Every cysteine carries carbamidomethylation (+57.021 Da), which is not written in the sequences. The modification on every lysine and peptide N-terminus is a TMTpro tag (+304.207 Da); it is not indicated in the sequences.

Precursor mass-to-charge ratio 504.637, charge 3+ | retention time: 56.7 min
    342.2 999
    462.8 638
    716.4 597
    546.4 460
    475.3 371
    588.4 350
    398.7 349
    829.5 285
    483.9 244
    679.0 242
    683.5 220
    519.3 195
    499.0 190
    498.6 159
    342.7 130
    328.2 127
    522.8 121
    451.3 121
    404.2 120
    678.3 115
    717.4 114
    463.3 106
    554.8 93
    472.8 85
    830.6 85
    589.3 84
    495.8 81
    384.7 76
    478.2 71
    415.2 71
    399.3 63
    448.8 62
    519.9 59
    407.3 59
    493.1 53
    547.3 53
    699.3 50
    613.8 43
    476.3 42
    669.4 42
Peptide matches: {"VAAHLQLATQR": 0.99}
PTMs: only the fixed ones
Monoisotopic mass: 1510.8905 Da
Explained intensity: 75%
Backbone bonds with an ion: 5 of 10
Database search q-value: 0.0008
Protein: Monomeric sarcosine oxidase (soxA, A0A291Q364)
Position in protein: 153-163
Measured neutral mass: 1510.889 Da
Cleavage: one end was not made by the enzyme
Fragment annotation:
    342.2 999 b4^2
    462.8 638 b6^2
    716.4 597 y6
    546.4 460 b3
    475.3 371 y4 or b2
    588.4 350 y5
    398.7 349 b5^2
    829.5 285 y7
    483.9 244 y8^2
    679.0 242 ?
    683.5 220 b4
    519.3 195 y9^2 or b7^2
    499.0 190 precursor-H2O^3
    498.6 159 ?
    342.7 130 ?
    328.2 127 ?
    522.8 121 ?
    451.3 121 ?
    404.2 120 y3 or b1
    678.3 115 ?
    717.4 114 y6+i
    463.3 106 ?
    554.8 93 y10^2 or b8^2
    472.8 85 ?
    830.6 85 y7+i
    589.3 84 y5+i
    495.8 81 ?
    384.7 76 ?
    478.2 71 ?
    415.2 71 y7^2
    399.3 63 ?
    448.8 62 ?
    519.9 59 ?
    407.3 59 ?
    493.1 53 ?
    547.3 53 b3+i
    699.3 50 ?
    613.8 43 ?
    476.3 42 ?
    669.4 42 b10^2

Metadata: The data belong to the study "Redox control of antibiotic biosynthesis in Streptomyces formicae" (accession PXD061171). The sample was sourced from Streptomyces formicae. The sample: material: whole-cell biomass; medium: SFM agar; time: 5 days growth. Proteins were cut into peptides with trypsin. The instrument in this experiment was Orbitrap Eclipse; ions were fragmented by CID. Expect fragment mass errors of up to 0.5 m/z.